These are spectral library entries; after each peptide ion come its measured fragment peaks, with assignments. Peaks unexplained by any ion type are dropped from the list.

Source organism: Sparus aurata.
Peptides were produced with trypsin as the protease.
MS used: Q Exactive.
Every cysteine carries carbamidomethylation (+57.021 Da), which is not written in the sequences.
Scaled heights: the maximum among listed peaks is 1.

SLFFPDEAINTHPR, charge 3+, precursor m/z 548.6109
1149.559:0.156 "y10"
1052.507:0.153 "y9"
937.481:0.121 "y8"
808.439:0.153 "y7"
737.402:0.156 "y6"
648.817:0.067 "y11²⁺"
624.318:0.245 "y5"
575.283:0.353 "y10²⁺"
566.279:0.037 "y10-H2O²⁺"
526.758:0.046 "y9²⁺"
510.277:0.078 "y4"
413.165:0.136 "internal-PDEA"
409.229:0.059 "y3"
348.190:0.099 "b3"
342.128:0.110 "internal-PDE"
295.143:0.046 "internal-FF"
272.171:0.235 "y2"
267.148:0.216 "internal-FF-CO"
245.076:0.047 "internal-DE"
217.081:0.043 "internal-DE-CO"
213.086:0.165 "internal-PD"
201.122:0.357 "b2"
185.091:0.075 "internal-PD-CO"
175.118:0.113 "y1"
173.128:0.816 "a2"
120.081:1.000 "F immonium"
Estimated confidence: 99%

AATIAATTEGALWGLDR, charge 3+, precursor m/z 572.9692
1117.558:0.082 "y10"
1016.508:0.103 "y9"
887.470:0.258 "y8"
869.431:0.094 "b10-H2O"
759.411:0.216 "y6"
646.327:1.000 "y5"
460.249:0.867 "y4"
403.227:0.084 "y3"
339.201:0.110 "b4-H2O"
315.151:0.129 "y5-NH3²⁺"
244.128:0.166 "b3"
226.117:0.192 "b3-H2O"
175.118:0.601 "y1"
159.091:0.567 "W immonium"
158.092:0.093 "y1-NH3"
143.081:0.190 "b2"
Estimated confidence: 99%

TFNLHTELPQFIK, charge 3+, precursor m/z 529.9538
975.548:0.127 "y8"
745.457:0.066 "y6"
735.389:0.720 "y12-NH3²⁺"
632.373:0.289 "y5"
556.806:0.114 "y9²⁺"
547.800:0.112 "y9-H2O²⁺"
407.263:0.067 "y3"
373.185:0.115 "internal-PQF"
260.195:0.089 "y2"
249.122:0.090 "b2"
221.127:0.686 "a2"
147.112:0.350 "y1"
130.086:0.203 "y1-NH3"
129.102:0.439 "y1-H2O"
120.080:1.000 "F immonium"
110.071:0.594 "H immonium"
Estimated confidence: 99%